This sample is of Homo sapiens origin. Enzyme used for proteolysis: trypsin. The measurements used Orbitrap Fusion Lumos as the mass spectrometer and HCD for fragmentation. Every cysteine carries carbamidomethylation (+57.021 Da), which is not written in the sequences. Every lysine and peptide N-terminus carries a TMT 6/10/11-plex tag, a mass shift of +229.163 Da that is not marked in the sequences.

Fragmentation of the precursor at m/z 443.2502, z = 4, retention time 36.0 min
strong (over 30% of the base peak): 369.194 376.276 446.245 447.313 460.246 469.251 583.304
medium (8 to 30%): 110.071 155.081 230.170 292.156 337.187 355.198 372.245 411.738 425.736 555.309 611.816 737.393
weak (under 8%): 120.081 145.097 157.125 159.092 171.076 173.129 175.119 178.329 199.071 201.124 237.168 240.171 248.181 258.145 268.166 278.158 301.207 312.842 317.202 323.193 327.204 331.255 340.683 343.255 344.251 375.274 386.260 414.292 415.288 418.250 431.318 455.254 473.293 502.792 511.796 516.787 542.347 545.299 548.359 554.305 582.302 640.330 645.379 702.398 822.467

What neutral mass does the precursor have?
It is 1768.972 Da, since (m/z − 1.00728) × 4 gives that value.

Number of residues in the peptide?
The peptide is 13 residues long.

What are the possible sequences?
SEHPGLSIGDTAK - almost certain, 99%

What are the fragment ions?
{"376.276": "y1", "447.313": "y2", "548.359": "y3", "317.202": "b1", "446.245": "b2", "583.304": "b3", "292.156": "b3(2+)", "340.683": "b4(2+)", "369.194": "b5(2+)", "425.736": "b6(2+)", "469.251": "b7(2+)", "554.305": "b9(2+)", "611.816": "b10(2+)", "645.379": "y4-H2O", "323.193": "y4-H2O(2+)", "702.398": "y5-H2O", "460.246": "b7-H2O(2+)", "516.787": "b8-H2O(2+)", "545.299": "b9-H2O(2+)", "418.250": "a2", "555.309": "a3", "155.081": "internal-PG", "173.129": "internal-LS-CO", "201.124": "internal-LS", "258.145": "internal-GLS", "268.166": "internal-PGL", "355.198": "internal-PGLS", "110.071": "Imm-H", "230.170": "tag ion"}

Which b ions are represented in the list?
b1, b2, b3, b4, b5, b6, b7, b9 and b10.

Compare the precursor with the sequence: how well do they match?
Computed m/z 443.2504, giving -0.5 ppm error.